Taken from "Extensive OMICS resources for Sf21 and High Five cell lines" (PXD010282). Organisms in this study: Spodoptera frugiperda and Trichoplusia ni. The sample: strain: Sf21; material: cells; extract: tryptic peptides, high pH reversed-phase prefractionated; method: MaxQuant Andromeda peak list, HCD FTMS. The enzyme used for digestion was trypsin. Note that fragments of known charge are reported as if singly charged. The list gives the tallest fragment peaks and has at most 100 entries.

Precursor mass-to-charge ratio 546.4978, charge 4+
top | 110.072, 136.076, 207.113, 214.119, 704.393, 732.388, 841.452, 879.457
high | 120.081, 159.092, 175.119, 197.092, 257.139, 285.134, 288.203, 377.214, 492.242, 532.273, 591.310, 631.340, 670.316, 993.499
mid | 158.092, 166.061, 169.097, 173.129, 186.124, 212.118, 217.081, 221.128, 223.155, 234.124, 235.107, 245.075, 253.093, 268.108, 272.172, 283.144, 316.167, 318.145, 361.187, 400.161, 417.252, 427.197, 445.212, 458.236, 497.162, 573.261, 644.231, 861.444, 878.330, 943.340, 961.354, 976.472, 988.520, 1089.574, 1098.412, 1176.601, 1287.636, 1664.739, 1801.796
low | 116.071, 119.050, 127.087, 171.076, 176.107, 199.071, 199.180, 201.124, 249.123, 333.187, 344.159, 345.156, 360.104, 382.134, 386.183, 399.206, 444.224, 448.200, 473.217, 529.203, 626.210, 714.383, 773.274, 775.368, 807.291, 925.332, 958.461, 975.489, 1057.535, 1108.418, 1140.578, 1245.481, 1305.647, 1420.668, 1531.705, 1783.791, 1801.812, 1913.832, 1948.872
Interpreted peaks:
m/z 175.12: y1
m/z 377.21: y3
m/z 492.24: y4
m/z 591.31: y5
m/z 704.39: y6
m/z 841.45: y7
m/z 988.52: y8
m/z 1089.57: y9
m/z 1176.60: y10
m/z 1305.65: y11
m/z 1420.67: y12
m/z 1664.74: y14
m/z 1801.80: y15
m/z 1948.87: y16
m/z 235.11: b2
m/z 878.33: b7
m/z 158.09: y1-NH3
m/z 1287.64: y11-H2O
m/z 1531.71: y13-H2O
m/z 1783.79: y15-H2O
m/z 207.11: a2
m/z 199.07: internal ES-H2O
m/z 217.08: internal ES
m/z 221.13: internal TF-CO
m/z 245.08: internal DE
m/z 249.12: internal TF
m/z 253.09: internal HD
m/z 257.14: internal FH-CO
m/z 285.13: internal FH
m/z 360.10: internal DED
m/z 382.13: internal HDE
m/z 386.18: internal TFH
m/z 400.16: internal FHD
m/z 448.20: internal YFH
m/z 473.22: internal STFH
m/z 497.16: internal HDED
m/z 529.20: internal FHDE
m/z 110.07: imm. H
m/z 120.08: imm. F
m/z 136.08: imm. Y
Likeliest peptide: AYFHDEDESTFHLVDTTR
Estimated probability: 0.99
Alternatives: n/a
PTMs: none
Molecular formula: C96H135N25O34
Calculated monoisotopic mass: 2181.9603 Da
Precursor mass error: +0.8 ppm
Share of listed intensity explained: 56%
Bond coverage: 14 of 17
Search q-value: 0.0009
Neutral mass: 2181.962 Da
Termini: one end was not made by the enzyme